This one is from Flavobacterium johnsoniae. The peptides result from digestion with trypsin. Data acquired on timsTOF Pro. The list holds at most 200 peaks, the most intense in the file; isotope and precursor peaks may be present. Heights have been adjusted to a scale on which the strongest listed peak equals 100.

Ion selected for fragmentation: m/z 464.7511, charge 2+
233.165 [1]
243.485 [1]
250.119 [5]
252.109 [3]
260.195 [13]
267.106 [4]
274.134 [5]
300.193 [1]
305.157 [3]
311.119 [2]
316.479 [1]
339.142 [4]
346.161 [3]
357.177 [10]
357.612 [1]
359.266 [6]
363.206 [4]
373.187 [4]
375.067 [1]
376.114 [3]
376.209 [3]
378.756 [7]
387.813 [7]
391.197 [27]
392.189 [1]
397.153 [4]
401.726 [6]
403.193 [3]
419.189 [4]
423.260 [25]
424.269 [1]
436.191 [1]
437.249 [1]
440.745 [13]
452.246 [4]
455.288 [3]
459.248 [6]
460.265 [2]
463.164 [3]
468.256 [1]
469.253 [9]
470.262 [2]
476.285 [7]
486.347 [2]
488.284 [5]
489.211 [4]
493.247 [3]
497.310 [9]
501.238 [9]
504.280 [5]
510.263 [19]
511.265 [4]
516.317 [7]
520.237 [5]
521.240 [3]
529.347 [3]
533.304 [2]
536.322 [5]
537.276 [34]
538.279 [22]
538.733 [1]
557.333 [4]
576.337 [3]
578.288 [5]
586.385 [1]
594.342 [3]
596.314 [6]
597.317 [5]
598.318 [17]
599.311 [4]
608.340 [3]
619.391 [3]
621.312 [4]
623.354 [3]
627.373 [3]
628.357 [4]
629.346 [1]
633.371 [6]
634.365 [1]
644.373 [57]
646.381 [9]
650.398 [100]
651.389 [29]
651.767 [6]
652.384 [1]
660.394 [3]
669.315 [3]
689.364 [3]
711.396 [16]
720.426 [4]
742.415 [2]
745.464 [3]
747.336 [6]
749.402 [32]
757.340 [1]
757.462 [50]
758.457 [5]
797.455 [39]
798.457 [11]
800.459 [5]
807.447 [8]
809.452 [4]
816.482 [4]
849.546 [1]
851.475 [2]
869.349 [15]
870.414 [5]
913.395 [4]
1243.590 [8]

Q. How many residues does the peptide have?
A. 7 amino acid residues.

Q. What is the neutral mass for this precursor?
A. From (m/z − 1.00728) × 2 we get 927.488 Da.

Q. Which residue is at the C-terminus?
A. Lysine, i.e. K.

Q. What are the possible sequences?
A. MFLNYIK [85%]

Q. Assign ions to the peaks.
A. y2 (260.195), y3 (423.260), y5 (650.398), y6 (797.455), b5 (669.315), y5-NH3 (633.371), b4-NH3 (489.211), int(LNY) (391.197), int(LNYI) (504.280), y6 13C (798.457)

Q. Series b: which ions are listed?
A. b5.